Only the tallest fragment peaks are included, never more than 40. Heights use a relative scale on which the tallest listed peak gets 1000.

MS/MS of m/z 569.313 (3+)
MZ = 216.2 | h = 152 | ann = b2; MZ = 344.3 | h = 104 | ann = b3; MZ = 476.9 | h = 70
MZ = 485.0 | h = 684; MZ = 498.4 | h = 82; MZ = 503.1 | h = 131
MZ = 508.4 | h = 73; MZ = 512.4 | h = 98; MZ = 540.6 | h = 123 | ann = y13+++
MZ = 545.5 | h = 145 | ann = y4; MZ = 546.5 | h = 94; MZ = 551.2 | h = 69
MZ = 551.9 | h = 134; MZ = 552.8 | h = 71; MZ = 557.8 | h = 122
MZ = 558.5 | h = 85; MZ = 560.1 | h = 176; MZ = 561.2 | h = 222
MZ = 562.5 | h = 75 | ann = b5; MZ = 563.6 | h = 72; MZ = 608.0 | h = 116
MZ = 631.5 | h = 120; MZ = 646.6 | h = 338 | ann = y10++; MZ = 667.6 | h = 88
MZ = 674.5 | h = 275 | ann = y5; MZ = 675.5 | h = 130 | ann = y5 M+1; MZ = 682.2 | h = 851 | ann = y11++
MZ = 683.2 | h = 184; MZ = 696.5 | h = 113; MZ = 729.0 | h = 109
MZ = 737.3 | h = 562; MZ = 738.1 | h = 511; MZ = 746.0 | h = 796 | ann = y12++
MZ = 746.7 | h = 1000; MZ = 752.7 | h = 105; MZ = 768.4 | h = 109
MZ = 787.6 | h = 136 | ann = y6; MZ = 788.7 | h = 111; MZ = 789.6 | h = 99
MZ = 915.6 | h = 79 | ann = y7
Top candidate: SKQAFTQQIEELKR (prob. 0.99)
Calculated monoisotopic mass: 1704.9159 Da; Explained intensity: 37%; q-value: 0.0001

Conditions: Sample species: Rattus norvegicus. Experimental condition: material: neonatal rat cardiomyocytes, membrane protein fraction. Peptides were generated by digestion with trypsin. Which instrument? Orbitrap Fusion Lumos. Low-resolution MS/MS; allow 0.5 m/z on fragment masses.